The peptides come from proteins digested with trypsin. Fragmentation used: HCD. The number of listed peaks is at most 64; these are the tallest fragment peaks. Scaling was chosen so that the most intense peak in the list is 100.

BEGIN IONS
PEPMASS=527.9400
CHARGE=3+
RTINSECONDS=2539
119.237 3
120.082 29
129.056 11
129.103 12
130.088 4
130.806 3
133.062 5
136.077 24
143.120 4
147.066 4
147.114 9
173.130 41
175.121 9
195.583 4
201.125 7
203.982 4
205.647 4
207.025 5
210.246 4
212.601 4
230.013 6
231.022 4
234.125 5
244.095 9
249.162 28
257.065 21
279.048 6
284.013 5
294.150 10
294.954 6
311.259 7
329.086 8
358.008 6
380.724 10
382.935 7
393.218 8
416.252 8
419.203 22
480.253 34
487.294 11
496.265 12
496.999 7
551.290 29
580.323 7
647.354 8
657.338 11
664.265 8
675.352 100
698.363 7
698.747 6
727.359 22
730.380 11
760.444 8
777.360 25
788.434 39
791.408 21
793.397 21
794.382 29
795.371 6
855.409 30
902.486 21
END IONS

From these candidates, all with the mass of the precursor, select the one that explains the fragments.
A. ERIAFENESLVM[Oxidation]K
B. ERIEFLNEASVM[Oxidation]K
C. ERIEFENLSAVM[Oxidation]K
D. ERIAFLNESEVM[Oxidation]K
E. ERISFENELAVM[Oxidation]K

B, peptide ERIEFLNEASVM[Oxidation]K.

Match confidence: 99%
Peaks accounted for:
  147.114 y_1 +K
  294.150 y_2 +M[Oxidation]
  393.218 y_3 +V
  480.253 y_4 +S
  551.290 y_5 +A
  794.382 y_7 +NE
  675.352 b_5
  788.434 b_6 +L
  902.486 b_7 +N
  129.103 y_1-H2O
  130.088 y_1-NH3
  416.252 y_4-CH4SO
  487.294 y_5-CH4SO
  730.380 y_7-CH4SO
  777.360 y_7-NH3
  657.338 b_5-H2O
  647.354 a_5
  760.444 a_6
  791.408 parent++
  244.095 internal NE
  120.082 imm F